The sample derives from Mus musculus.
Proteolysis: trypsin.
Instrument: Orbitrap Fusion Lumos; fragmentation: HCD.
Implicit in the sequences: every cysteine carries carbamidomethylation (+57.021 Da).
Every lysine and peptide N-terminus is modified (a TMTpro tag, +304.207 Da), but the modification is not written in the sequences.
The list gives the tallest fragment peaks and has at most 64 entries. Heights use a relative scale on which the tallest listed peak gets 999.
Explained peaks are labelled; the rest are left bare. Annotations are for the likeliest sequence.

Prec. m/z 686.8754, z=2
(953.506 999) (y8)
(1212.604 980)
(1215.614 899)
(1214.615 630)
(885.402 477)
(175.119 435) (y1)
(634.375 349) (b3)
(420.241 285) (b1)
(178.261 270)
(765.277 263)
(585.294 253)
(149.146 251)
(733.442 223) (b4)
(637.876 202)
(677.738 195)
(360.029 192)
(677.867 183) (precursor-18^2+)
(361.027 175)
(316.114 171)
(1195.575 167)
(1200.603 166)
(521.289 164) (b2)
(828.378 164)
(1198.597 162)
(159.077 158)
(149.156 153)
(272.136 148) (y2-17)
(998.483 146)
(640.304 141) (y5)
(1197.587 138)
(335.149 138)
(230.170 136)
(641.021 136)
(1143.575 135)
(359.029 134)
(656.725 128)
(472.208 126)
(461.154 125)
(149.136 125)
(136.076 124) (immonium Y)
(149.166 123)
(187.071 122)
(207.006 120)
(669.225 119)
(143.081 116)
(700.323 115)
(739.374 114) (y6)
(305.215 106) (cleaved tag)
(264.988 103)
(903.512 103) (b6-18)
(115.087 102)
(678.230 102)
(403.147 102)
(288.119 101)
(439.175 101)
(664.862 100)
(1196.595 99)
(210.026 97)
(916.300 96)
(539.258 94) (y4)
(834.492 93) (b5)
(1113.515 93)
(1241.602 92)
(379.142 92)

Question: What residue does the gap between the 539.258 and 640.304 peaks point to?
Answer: A difference of 101.046 is observed; it matches threonine (T), residue mass 101.048.

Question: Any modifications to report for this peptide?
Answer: Yes, it has deamidation on N1.

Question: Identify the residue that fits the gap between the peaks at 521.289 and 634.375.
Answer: Delta = 113.086; match: leucine or isoleucine (L/I) (residue mass 113.084).

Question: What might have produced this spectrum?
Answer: N(+0.98)TIVTSYNR (99%)